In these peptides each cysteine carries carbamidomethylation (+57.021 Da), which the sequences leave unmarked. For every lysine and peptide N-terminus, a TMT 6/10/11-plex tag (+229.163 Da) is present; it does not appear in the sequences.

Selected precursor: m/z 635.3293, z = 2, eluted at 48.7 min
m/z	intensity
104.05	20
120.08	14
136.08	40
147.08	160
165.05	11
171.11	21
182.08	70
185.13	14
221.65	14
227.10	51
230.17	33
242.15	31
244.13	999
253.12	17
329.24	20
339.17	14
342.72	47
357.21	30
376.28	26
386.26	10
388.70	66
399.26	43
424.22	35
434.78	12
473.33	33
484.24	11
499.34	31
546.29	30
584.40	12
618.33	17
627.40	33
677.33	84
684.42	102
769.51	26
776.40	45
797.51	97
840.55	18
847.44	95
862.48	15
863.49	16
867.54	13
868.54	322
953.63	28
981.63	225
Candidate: MANMVALGAY
Confidence in the match: fairly confident
Other contenders: -
Formula: C53[13C]4H93N12[15N]O15S2 | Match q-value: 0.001 | From protein: 2-oxoacid:ferredoxin oxidoreductase subunit gamma (DQK91_04195, A0A6P1ZJW5) | Cleavage: one end was not made by the enzyme | Stretches of unproven order: M1-N3, L7-G8
Explained peaks: 182.08 y(1) | 253.12 y(2) | 546.29 b(3) | 677.33 b(4) | 776.40 b(5) | 847.44 b(6) | 104.05 immonium M | 136.08 immonium Y | 230.17 cleaved tag

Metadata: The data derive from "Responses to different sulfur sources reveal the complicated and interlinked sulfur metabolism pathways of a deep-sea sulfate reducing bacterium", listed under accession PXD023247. The sample analysed here came from Oceanidesulfovibrio marinus. Experimental condition: run type: fraction series; strain: CS1; material: cells. Protein digestion was performed with trypsin. Mass spectrometer: Q Exactive Plus. Fragmentation method: HCD.